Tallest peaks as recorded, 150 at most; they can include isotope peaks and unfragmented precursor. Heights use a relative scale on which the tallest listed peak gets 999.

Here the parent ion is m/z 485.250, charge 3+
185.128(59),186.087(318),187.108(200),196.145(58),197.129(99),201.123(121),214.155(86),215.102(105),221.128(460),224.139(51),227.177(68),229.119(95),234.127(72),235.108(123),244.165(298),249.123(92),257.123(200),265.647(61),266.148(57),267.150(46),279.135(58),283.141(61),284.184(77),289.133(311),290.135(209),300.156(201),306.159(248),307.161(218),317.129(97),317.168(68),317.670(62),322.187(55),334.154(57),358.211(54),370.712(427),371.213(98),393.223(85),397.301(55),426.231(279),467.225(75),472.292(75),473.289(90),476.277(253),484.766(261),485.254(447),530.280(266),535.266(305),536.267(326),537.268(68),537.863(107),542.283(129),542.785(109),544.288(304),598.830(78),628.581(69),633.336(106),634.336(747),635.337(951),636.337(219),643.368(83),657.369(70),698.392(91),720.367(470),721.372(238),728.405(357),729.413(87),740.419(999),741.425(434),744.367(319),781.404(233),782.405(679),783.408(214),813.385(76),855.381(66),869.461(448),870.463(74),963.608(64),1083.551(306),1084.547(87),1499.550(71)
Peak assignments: 322.19 (y2+ +FR), 393.22 (y3+ +A), 530.28 (y4+ +H), 265.65 (y4++), 643.37 (y5+ +I), 740.42 (y6+ +P), 370.71 (y6++), 869.46 (y7+ +E), 1083.55 (y9+ +DV), 542.28 (y9++), 598.83 (y10++ +L), 634.34 (y11++ +A), 186.09 (b2+ +NA), 257.12 (b3+ +A), 426.23 (y7-H2O++), 467.23 (b5-H2O+), 300.16 (internal ALD), 266.15 (y4++ 13C), 371.21 (y6++ 13C), 542.79 (y9++ 13C), 741.43 (y6+ 13C), 870.46 (y7+ 13C), 1084.55 (y9+ 13C)
Peptide call: NAALDVEPIHAFR picked at isotope +1 - 0.90
Modified residues: none; Elemental formula: C65H101N19O19; Protein match: Striatin-4 (STRN4, Q9NRL3); Residues: 476-488; Organism: Homo sapiens

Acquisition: The biological source of the sample is Homo sapiens. The sample: material: exosomes (extracellular vesicles) from AML blasts; clinical group: acute myeloid leukemia; method: LC-MS/MS, Q Exactive. Digestion enzyme: trypsin. Note that fragmentation was by HCD.